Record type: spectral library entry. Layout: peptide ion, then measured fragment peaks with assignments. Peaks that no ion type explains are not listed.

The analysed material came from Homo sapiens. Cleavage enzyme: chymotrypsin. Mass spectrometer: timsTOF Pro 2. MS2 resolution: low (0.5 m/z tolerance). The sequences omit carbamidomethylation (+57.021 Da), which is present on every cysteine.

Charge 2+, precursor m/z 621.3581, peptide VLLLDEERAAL
• (213.2, 16) "b2"
• (298.2, 3) "a3"
• (326.3, 17) "b3"
• (413.3, 4) "y4-17"
• (430.3, 9) "y4"
• (515.3, 6) "y9^2+"
• (526.4, 4) "a5"
• (559.3, 19) "y5"
• (560.3, 4) "y5 isotope"
• (571.8, 4) "y10^2+"
• (612.3, 3) "parent-18^2+"
• (683.4, 5) "b6"
• (688.4, 38) "y6"
• (785.4, 11) "y7-18"
• (803.4, 93) "y7"
• (898.5, 4) "y8-18"
• (916.5, 100) "y8"
• (917.5, 26) "y8 isotope"
• (950.5, 5) "b8-18"
• (1029.5, 82) "y9"
• (1030.6, 39) "y9 isotope"
• (1039.5, 3) "b9"
• (1142.6, 10) "y10"
• (1143.6, 5) "y10 isotope"
P(correct): 99%

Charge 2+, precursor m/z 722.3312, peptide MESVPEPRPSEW
• (233.1, 6) "a2"
• (261.1, 8) "b2"
• (330.1, 22) "b3-18"
• (348.2, 24) "b3"
• (419.2, 13) "a4"
• (429.2, 40) "b4-18"
• (447.2, 14) "b4"
• (448.2, 4) "b4 isotope"
• (499.3, 13) "y8^2+"
• (512.3, 3) "b9^2+"
• (548.8, 2) "y9^2+"
• (655.3, 2) "b6-18"
• (673.3, 3) "b6"
• (713.3, 4) "parent-18^2+"
• (771.4, 31) "y6"
• (772.4, 4) "y6 isotope"
• (900.4, 7) "y7"
• (997.5, 100) "y8"
• (998.5, 52) "y8 isotope"
• (1096.5, 2) "y9"
• (1183.6, 6) "y10"
• (1184.6, 6) "y10 isotope"
P(correct): 99%